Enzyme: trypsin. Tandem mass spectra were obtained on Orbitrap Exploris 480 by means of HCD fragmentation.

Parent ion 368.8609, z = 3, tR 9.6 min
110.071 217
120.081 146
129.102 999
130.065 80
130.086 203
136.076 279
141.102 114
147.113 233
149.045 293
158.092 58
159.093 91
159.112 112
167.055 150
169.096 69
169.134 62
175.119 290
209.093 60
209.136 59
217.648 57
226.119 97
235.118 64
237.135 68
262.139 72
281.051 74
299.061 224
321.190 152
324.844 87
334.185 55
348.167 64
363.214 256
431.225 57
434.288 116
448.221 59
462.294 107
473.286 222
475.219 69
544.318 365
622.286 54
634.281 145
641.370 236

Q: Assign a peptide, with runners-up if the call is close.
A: DKVKGEWDK (confidence 99%)

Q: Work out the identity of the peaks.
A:
- 147.113: y1
- 262.139: y2
- 448.221: y3
- 634.281: y5
- 431.225: y7^2+
- 129.102: y1-H2O
- 130.086: y1-NH3
- 226.119: b2-H2O
- 159.093: immonium W

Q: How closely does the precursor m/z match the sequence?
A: Calculated m/z 368.8610 implies an error of -0.2 ppm.

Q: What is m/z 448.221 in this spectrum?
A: That's y3 at m/z 448.221, in other words the last 3 residues (WDK), charge 1+.

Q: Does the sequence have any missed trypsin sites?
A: missed=2; after K2 and K4.

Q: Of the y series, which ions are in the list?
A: y1, y2, y3, y5 and y7.